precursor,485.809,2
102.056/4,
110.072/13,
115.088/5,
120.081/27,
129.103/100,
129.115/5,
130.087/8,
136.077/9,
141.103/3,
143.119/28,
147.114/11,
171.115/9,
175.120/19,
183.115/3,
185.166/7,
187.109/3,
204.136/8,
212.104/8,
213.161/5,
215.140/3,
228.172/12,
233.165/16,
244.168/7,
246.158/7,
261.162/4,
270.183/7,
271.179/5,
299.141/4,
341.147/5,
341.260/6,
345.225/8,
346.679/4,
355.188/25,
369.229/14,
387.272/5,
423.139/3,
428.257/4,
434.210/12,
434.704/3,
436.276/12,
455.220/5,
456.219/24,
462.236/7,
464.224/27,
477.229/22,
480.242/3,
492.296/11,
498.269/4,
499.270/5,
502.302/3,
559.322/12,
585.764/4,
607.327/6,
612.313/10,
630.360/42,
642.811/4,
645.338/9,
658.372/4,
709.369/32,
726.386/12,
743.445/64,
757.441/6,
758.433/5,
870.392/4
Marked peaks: y1+ at 175.120, y3+ at 387.272, y4+ at 502.302, y5+ at 559.322, y6+ at 630.360, y7+ at 743.445, y8++ at 436.276, b2+ at 228.172, b3+ at 341.260, Imm-R at 129.115
Sequences that fit:
1. VKIAGDIVR (prob. 99%)
Modified residues: none | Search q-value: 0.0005 | Source protein: 4Fe-4S ferredoxin (C3Y92_04120, A0A4P6HKP9) | Stretches of unproven order: I7-V8

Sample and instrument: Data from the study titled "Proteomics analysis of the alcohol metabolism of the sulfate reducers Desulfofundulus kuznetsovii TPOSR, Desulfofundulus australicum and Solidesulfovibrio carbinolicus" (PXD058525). The sample: material: cells; genotype: wild type; treatment: electron donor: methanol; dose: 20 mM; medium: sulfate basal medium with cobalt and vitamin B12; time: mid-exponential phase. The enzyme used for digestion was trypsin. Which instrument and fragmentation? Orbitrap Exploris 480 and HCD.